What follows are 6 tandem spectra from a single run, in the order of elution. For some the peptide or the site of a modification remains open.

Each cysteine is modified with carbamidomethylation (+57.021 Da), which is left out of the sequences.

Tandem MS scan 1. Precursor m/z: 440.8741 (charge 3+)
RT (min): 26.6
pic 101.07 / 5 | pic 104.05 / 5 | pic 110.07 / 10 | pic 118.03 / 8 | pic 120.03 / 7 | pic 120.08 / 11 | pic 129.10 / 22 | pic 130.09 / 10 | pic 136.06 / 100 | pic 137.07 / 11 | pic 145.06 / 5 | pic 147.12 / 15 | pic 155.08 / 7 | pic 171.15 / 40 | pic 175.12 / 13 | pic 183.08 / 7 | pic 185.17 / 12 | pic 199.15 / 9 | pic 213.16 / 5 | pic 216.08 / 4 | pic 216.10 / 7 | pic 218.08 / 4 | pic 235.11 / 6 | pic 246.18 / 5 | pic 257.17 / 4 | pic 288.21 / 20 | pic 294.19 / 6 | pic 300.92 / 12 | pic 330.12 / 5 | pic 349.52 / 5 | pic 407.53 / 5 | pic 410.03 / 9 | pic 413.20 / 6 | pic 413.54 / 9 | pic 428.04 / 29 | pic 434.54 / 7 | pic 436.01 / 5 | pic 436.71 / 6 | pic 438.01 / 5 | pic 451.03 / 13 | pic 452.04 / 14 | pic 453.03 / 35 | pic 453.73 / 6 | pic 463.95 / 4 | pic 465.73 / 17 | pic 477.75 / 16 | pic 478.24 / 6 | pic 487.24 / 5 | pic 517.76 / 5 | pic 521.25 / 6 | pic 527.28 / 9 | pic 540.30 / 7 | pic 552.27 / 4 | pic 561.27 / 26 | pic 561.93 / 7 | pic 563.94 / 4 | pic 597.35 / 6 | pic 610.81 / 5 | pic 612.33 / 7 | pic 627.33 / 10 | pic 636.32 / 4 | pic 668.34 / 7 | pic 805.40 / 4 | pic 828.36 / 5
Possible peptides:
#1 QAM(+15.99)TNMSHDLR as its M+1 isotope	0.85
Annotation:
pic 101.07 / 5 a1 | pic 104.05 / 5 Imm-M | pic 110.07 / 10 Imm-H | pic 118.03 / 8 ? | pic 120.03 / 7 ? | pic 120.08 / 11 ? | pic 129.10 / 22 ? | pic 130.09 / 10 ? | pic 136.06 / 100 ? | pic 137.07 / 11 ? | pic 145.06 / 5 ? | pic 147.12 / 15 ? | pic 155.08 / 7 ? | pic 171.15 / 40 ? | pic 175.12 / 13 y1 | pic 183.08 / 7 b2-NH3 | pic 185.17 / 12 ? | pic 199.15 / 9 ? | pic 213.16 / 5 ? | pic 216.08 / 4 ? | pic 216.10 / 7 ? | pic 218.08 / 4 ? | pic 235.11 / 6 ? | pic 246.18 / 5 ? | pic 257.17 / 4 ? | pic 288.21 / 20 y2 | pic 294.19 / 6 ? | pic 300.92 / 12 ? | pic 330.12 / 5 b3-NH3 | pic 349.52 / 5 ? | pic 407.53 / 5 ? | pic 410.03 / 9 ? | pic 413.20 / 6 ? | pic 413.54 / 9 ? | pic 428.04 / 29 ? | pic 434.54 / 7 p-H2O³⁺ | pic 436.01 / 5 ? | pic 436.71 / 6 y7²⁺ | pic 438.01 / 5 ? | pic 451.03 / 13 ? | pic 452.04 / 14 ? | pic 453.03 / 35 ? | pic 453.73 / 6 ? | pic 463.95 / 4 ? | pic 465.73 / 17 ? | pic 477.75 / 16 ? | pic 478.24 / 6 y8-H2O²⁺ | pic 487.24 / 5 y8²⁺ | pic 517.76 / 5 ? | pic 521.25 / 6 ? | pic 527.28 / 9 ? | pic 540.30 / 7 y4 | pic 552.27 / 4 ? | pic 561.27 / 26 ? | pic 561.93 / 7 ? | pic 563.94 / 4 ? | pic 597.35 / 6 ? | pic 610.81 / 5 ? | pic 612.33 / 7 ? | pic 627.33 / 10 y5 | pic 636.32 / 4 ? | pic 668.34 / 7 ? | pic 805.40 / 4 ? | pic 828.36 / 5 ?

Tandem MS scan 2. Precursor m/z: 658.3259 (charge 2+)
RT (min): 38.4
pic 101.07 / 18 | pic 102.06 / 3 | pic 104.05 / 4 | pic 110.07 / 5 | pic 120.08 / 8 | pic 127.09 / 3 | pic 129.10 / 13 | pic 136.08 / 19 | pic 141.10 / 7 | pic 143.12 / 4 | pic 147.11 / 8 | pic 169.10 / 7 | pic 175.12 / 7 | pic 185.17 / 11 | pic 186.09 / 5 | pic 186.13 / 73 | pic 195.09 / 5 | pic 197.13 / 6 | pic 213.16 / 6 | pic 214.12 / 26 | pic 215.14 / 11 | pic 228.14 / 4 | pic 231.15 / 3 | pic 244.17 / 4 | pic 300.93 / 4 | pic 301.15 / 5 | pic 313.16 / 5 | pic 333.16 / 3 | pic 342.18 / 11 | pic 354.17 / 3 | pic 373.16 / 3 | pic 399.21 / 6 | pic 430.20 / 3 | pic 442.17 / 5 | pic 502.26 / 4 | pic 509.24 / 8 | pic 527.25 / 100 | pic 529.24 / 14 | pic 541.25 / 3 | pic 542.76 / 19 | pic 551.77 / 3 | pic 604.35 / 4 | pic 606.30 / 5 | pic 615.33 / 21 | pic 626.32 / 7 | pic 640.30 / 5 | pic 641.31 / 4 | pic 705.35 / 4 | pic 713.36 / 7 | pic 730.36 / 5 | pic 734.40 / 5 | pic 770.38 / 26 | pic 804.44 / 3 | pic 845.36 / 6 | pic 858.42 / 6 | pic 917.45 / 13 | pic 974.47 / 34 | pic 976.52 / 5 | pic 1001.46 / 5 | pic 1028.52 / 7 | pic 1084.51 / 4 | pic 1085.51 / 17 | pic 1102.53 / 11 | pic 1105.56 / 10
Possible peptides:
#1 NVQGFGSVPEN(-17.03)GK	0.70
Annotation:
pic 101.07 / 18 Imm-Q | pic 102.06 / 3 Imm-E | pic 104.05 / 4 ? | pic 110.07 / 5 ? | pic 120.08 / 8 Imm-F | pic 127.09 / 3 ? | pic 129.10 / 13 y1-H2O | pic 136.08 / 19 ? | pic 141.10 / 7 ? | pic 143.12 / 4 ? | pic 147.11 / 8 y1 | pic 169.10 / 7 ? | pic 175.12 / 7 ? | pic 185.17 / 11 ? | pic 186.09 / 5 internal QG | pic 186.13 / 73 a2 | pic 195.09 / 5 ? | pic 197.13 / 6 internal VP | pic 213.16 / 6 ? | pic 214.12 / 26 b2 | pic 215.14 / 11 ? | pic 228.14 / 4 internal VQ | pic 231.15 / 3 ? | pic 244.17 / 4 ? | pic 300.93 / 4 ? | pic 301.15 / 5 y3 | pic 313.16 / 5 ? | pic 333.16 / 3 internal QGF | pic 342.18 / 11 b3 | pic 354.17 / 3 ? | pic 373.16 / 3 ? | pic 399.21 / 6 b4 | pic 430.20 / 3 y4 | pic 442.17 / 5 ? | pic 502.26 / 4 ? | pic 509.24 / 8 y5-H2O | pic 527.25 / 100 y5 | pic 529.24 / 14 b5-NH3 | pic 541.25 / 3 ? | pic 542.76 / 19 y11-H2O²⁺ | pic 551.77 / 3 y11²⁺ | pic 604.35 / 4 ? | pic 606.30 / 5 ? | pic 615.33 / 21 ? | pic 626.32 / 7 y6 | pic 640.30 / 5 ? | pic 641.31 / 4 ? | pic 705.35 / 4 ? | pic 713.36 / 7 y7 | pic 730.36 / 5 ? | pic 734.40 / 5 ? | pic 770.38 / 26 y8 | pic 804.44 / 3 ? | pic 845.36 / 6 ? | pic 858.42 / 6 ? | pic 917.45 / 13 y9 | pic 974.47 / 34 y10 | pic 976.52 / 5 ? | pic 1001.46 / 5 ? | pic 1028.52 / 7 ? | pic 1084.51 / 4 ? | pic 1085.51 / 17 y11-NH3 | pic 1102.53 / 11 y11 | pic 1105.56 / 10 ?

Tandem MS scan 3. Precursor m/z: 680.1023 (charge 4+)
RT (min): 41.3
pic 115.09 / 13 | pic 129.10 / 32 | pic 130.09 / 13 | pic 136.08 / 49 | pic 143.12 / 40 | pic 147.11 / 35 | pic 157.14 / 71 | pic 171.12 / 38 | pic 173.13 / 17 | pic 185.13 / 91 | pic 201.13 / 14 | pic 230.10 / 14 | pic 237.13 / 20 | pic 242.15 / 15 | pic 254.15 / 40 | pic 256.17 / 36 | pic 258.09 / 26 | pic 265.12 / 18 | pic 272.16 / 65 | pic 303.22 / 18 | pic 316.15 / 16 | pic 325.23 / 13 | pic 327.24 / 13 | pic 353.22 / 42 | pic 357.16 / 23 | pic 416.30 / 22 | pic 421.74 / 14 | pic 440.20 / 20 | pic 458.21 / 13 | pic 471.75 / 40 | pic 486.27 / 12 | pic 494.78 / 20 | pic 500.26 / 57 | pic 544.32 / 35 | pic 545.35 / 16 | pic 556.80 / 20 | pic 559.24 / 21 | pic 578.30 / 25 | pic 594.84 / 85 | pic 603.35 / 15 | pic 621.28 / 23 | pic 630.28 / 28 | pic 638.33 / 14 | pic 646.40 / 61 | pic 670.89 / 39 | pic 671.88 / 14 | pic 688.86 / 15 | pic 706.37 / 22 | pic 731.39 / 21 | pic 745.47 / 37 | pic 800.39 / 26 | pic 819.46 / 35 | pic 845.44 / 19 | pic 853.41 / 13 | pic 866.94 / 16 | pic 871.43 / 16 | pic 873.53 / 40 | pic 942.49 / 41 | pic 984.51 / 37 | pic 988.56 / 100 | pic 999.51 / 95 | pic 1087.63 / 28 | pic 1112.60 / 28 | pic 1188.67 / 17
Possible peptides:
#1 IAAVAKEDGEPCVTYIGPNGAGHYVK as its M+1 isotope	0.90
Annotation:
pic 115.09 / 13 ? | pic 129.10 / 32 y1-H2O | pic 130.09 / 13 y1-NH3 | pic 136.08 / 49 Imm-Y | pic 143.12 / 40 ? | pic 147.11 / 35 y1 | pic 157.14 / 71 a2 | pic 171.12 / 38 ? | pic 173.13 / 17 ? | pic 185.13 / 91 b2 | pic 201.13 / 14 ? | pic 230.10 / 14 ? | pic 237.13 / 20 ? | pic 242.15 / 15 internal AAV | pic 254.15 / 40 ? | pic 256.17 / 36 b3 | pic 258.09 / 26 ? | pic 265.12 / 18 ? | pic 272.16 / 65 ? | pic 303.22 / 18 ? | pic 316.15 / 16 ? | pic 325.23 / 13 ? | pic 327.24 / 13 ? | pic 353.22 / 42 ? | pic 357.16 / 23 internal PCV | pic 416.30 / 22 ? | pic 421.74 / 14 ? | pic 440.20 / 20 ? | pic 458.21 / 13 internal PCVT | pic 471.75 / 40 y9²⁺ | pic 486.27 / 12 ? | pic 494.78 / 20 ? | pic 500.26 / 57 y10²⁺ | pic 544.32 / 35 ? | pic 545.35 / 16 ? | pic 556.80 / 20 y11²⁺ | pic 559.24 / 21 ? | pic 578.30 / 25 y16³⁺ | pic 594.84 / 85 ? | pic 603.35 / 15 ? | pic 621.28 / 23 internal PCVTY | pic 630.28 / 28 ? | pic 638.33 / 14 y12²⁺ | pic 646.40 / 61 ? | pic 670.89 / 39 ? | pic 671.88 / 14 ? | pic 688.86 / 15 y13²⁺ | pic 706.37 / 22 ? | pic 731.39 / 21 y7 | pic 745.47 / 37 ? | pic 800.39 / 26 ? | pic 819.46 / 35 ? | pic 845.44 / 19 y8 | pic 853.41 / 13 ? | pic 866.94 / 16 y16²⁺ | pic 871.43 / 16 ? | pic 873.53 / 40 ? | pic 942.49 / 41 y9 | pic 984.51 / 37 b10 | pic 988.56 / 100 ? | pic 999.51 / 95 y10 | pic 1087.63 / 28 ? | pic 1112.60 / 28 y11 | pic 1188.67 / 17 ?

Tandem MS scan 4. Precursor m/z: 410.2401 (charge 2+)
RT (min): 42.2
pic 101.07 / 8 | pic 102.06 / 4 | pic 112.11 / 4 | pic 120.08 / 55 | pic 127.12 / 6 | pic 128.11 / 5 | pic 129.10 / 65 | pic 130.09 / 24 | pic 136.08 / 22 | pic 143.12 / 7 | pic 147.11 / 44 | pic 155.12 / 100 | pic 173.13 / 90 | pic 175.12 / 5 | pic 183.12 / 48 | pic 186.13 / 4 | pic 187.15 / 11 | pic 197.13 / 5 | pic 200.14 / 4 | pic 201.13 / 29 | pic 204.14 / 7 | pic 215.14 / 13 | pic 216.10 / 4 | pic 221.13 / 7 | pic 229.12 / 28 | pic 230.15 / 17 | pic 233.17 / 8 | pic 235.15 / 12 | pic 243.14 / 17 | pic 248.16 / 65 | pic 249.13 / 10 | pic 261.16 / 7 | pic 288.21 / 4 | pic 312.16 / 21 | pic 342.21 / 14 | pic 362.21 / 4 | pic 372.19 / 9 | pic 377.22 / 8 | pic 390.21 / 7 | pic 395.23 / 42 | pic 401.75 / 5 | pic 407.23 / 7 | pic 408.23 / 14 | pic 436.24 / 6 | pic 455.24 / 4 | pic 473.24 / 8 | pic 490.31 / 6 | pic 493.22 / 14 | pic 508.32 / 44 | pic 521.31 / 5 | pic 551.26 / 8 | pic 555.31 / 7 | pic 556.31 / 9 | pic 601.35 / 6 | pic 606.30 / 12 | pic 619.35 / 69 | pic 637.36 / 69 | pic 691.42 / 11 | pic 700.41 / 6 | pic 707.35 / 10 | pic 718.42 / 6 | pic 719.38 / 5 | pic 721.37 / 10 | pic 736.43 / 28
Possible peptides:
#1 T(-18.01)VELFTK	0.50
#2 TVE(-18.01)LFTK	0.40
The site of the modification is ambiguous.
Annotation (best match):
pic 101.07 / 8 ? | pic 102.06 / 4 Imm-E | pic 112.11 / 4 ? | pic 120.08 / 55 Imm-F | pic 127.12 / 6 ? | pic 128.11 / 5 ? | pic 129.10 / 65 y1-H2O | pic 130.09 / 24 y1-NH3 | pic 136.08 / 22 ? | pic 143.12 / 7 ? | pic 147.11 / 44 y1 | pic 155.12 / 100 a2 | pic 173.13 / 90 ? | pic 175.12 / 5 ? | pic 183.12 / 48 b2 | pic 186.13 / 4 ? | pic 187.15 / 11 ? | pic 197.13 / 5 ? | pic 200.14 / 4 ? | pic 201.13 / 29 internal VE-CO | pic 204.14 / 7 ? | pic 215.14 / 13 internal EL-CO | pic 216.10 / 4 ? | pic 221.13 / 7 internal FT-CO | pic 229.12 / 28 internal VE | pic 230.15 / 17 y2-H2O | pic 233.17 / 8 internal LF-CO | pic 235.15 / 12 ? | pic 243.14 / 17 internal EL | pic 248.16 / 65 y2 | pic 249.13 / 10 internal FT | pic 261.16 / 7 internal LF | pic 288.21 / 4 ? | pic 312.16 / 21 b3 | pic 342.21 / 14 internal VEL | pic 362.21 / 4 internal LFT | pic 372.19 / 9 internal ELF-H2O | pic 377.22 / 8 y3-H2O | pic 390.21 / 7 internal ELF | pic 395.23 / 42 y3 | pic 401.75 / 5 ? | pic 407.23 / 7 b4-H2O | pic 408.23 / 14 ? | pic 436.24 / 6 ? | pic 455.24 / 4 ? | pic 473.24 / 8 ? | pic 490.31 / 6 y4-H2O | pic 493.22 / 14 ? | pic 508.32 / 44 y4 | pic 521.31 / 5 ? | pic 551.26 / 8 ? | pic 555.31 / 7 ? | pic 556.31 / 9 ? | pic 601.35 / 6 ? | pic 606.30 / 12 ? | pic 619.35 / 69 y5-H2O | pic 637.36 / 69 y5 | pic 691.42 / 11 ? | pic 700.41 / 6 ? | pic 707.35 / 10 ? | pic 718.42 / 6 y6-H2O | pic 719.38 / 5 ? | pic 721.37 / 10 ? | pic 736.43 / 28 y6

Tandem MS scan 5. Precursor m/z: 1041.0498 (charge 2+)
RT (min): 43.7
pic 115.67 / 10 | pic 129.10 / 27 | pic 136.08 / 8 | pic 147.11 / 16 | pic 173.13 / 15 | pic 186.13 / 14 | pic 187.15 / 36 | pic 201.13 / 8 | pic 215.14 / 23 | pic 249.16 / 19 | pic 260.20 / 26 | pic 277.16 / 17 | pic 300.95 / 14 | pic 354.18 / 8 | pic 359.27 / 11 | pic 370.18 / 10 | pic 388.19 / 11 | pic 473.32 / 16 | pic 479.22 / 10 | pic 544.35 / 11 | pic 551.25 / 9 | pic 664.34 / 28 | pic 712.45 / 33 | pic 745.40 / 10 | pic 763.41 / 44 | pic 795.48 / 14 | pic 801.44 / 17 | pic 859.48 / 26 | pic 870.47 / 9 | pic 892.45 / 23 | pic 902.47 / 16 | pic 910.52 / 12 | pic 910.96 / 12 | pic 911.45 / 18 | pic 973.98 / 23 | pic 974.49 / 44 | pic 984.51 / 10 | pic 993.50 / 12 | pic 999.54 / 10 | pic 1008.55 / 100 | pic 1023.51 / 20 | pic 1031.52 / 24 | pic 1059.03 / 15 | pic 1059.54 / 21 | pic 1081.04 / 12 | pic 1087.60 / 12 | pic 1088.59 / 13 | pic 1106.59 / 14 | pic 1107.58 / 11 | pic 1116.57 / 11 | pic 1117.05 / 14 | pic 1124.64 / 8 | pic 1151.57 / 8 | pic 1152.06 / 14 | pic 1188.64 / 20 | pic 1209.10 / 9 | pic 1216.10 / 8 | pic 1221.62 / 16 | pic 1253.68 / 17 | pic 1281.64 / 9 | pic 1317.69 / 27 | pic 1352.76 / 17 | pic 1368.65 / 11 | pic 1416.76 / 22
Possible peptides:
#1 IYSDGKVETIDM(+15.99)PAANVLK as its M+1 isotope	0.99
Annotation:
pic 115.67 / 10 ? | pic 129.10 / 27 y1-H2O | pic 136.08 / 8 Imm-Y | pic 147.11 / 16 y1 | pic 173.13 / 15 ? | pic 186.13 / 14 internal GK | pic 187.15 / 36 internal TI-CO | pic 201.13 / 8 ? | pic 215.14 / 23 internal TI | pic 249.16 / 19 a2 | pic 260.20 / 26 y2 | pic 277.16 / 17 b2 | pic 300.95 / 14 ? | pic 354.18 / 8 internal PAAN | pic 359.27 / 11 y3 | pic 370.18 / 10 ? | pic 388.19 / 11 internal SDGK | pic 473.32 / 16 y4 | pic 479.22 / 10 b4 | pic 544.35 / 11 y5 | pic 551.25 / 9 ? | pic 664.34 / 28 b6 | pic 712.45 / 33 y7 | pic 745.40 / 10 b7-H2O | pic 763.41 / 44 b7 | pic 795.48 / 14 y8-CH4SO | pic 801.44 / 17 y15²⁺ | pic 859.48 / 26 y8 | pic 870.47 / 9 y17-CH4SO²⁺ | pic 892.45 / 23 b8 | pic 902.47 / 16 y17²⁺ | pic 910.52 / 12 y9-CH4SO | pic 910.96 / 12 b17²⁺ | pic 911.45 / 18 b17²⁺ isotope | pic 973.98 / 23 ? | pic 974.49 / 44 ? | pic 984.51 / 10 ? | pic 993.50 / 12 b9 | pic 999.54 / 10 ? | pic 1008.55 / 100 p-CH4SO²⁺ | pic 1023.51 / 20 ? | pic 1031.52 / 24 ? | pic 1059.03 / 15 ? | pic 1059.54 / 21 ? | pic 1081.04 / 12 ? | pic 1087.60 / 12 y10 | pic 1088.59 / 13 b10-H2O | pic 1106.59 / 14 b10 | pic 1107.58 / 11 ? | pic 1116.57 / 11 ? | pic 1117.05 / 14 ? | pic 1124.64 / 8 y11-CH4SO | pic 1151.57 / 8 ? | pic 1152.06 / 14 ? | pic 1188.64 / 20 y11 | pic 1209.10 / 9 ? | pic 1216.10 / 8 ? | pic 1221.62 / 16 b11 | pic 1253.68 / 17 y12-CH4SO | pic 1281.64 / 9 ? | pic 1317.69 / 27 y12 | pic 1352.76 / 17 y13-CH4SO | pic 1368.65 / 11 b12 | pic 1416.76 / 22 y13

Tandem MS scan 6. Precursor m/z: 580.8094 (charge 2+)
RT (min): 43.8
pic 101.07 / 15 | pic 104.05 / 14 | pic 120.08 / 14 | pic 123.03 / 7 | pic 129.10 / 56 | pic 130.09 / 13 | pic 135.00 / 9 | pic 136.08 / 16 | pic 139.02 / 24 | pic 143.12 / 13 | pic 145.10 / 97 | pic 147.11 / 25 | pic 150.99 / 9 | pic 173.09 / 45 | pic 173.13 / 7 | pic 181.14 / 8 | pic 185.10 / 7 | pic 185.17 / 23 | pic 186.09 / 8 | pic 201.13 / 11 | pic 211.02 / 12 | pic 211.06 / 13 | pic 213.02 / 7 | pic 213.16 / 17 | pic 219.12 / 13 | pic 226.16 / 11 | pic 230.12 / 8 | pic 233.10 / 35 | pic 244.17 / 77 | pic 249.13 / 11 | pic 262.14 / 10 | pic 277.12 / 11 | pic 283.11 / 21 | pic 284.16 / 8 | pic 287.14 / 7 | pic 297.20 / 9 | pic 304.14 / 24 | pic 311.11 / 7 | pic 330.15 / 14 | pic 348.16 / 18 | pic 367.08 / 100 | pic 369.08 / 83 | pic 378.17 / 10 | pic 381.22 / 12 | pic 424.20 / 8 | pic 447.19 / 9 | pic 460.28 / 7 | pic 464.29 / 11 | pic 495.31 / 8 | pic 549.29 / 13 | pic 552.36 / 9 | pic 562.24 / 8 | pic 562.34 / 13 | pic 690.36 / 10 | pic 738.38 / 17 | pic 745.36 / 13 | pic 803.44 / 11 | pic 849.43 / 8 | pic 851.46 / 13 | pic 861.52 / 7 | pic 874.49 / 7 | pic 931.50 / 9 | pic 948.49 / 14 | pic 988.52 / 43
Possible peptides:
#1 TAGGAIW(+31.99)LDPK	0.85
Annotation:
pic 101.07 / 15 ? | pic 104.05 / 14 ? | pic 120.08 / 14 ? | pic 123.03 / 7 ? | pic 129.10 / 56 y1-H2O | pic 130.09 / 13 y1-NH3 | pic 135.00 / 9 ? | pic 136.08 / 16 ? | pic 139.02 / 24 ? | pic 143.12 / 13 ? | pic 145.10 / 97 a2 | pic 147.11 / 25 y1 | pic 150.99 / 9 ? | pic 173.09 / 45 b2 | pic 173.13 / 7 ? | pic 181.14 / 8 ? | pic 185.10 / 7 ? | pic 185.17 / 23 ? | pic 186.09 / 8 internal AGG | pic 201.13 / 11 ? | pic 211.02 / 12 ? | pic 211.06 / 13 ? | pic 213.02 / 7 ? | pic 213.16 / 17 ? | pic 219.12 / 13 ? | pic 226.16 / 11 y2-H2O | pic 230.12 / 8 b3 | pic 233.10 / 35 ? | pic 244.17 / 77 y2 | pic 249.13 / 11 ? | pic 262.14 / 10 ? | pic 277.12 / 11 ? | pic 283.11 / 21 ? | pic 284.16 / 8 ? | pic 287.14 / 7 ? | pic 297.20 / 9 ? | pic 304.14 / 24 ? | pic 311.11 / 7 ? | pic 330.15 / 14 ? | pic 348.16 / 18 ? | pic 367.08 / 100 ? | pic 369.08 / 83 ? | pic 378.17 / 10 ? | pic 381.22 / 12 ? | pic 424.20 / 8 ? | pic 447.19 / 9 internal W(+31.99)LD | pic 460.28 / 7 ? | pic 464.29 / 11 ? | pic 495.31 / 8 ? | pic 549.29 / 13 ? | pic 552.36 / 9 ? | pic 562.24 / 8 ? | pic 562.34 / 13 ? | pic 690.36 / 10 y5 | pic 738.38 / 17 ? | pic 745.36 / 13 ? | pic 803.44 / 11 y6 | pic 849.43 / 8 ? | pic 851.46 / 13 ? | pic 861.52 / 7 ? | pic 874.49 / 7 y7 | pic 931.50 / 9 y8 | pic 948.49 / 14 ? | pic 988.52 / 43 y9

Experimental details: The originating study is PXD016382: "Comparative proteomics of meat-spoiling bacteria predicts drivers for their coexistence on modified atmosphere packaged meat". The sample: material: bacterial cells; medium: meat simulation medium; time: exponential growth phase. Protein digestion was performed with trypsin. Instrument: Q Exactive HF-X (fragmentation by HCD).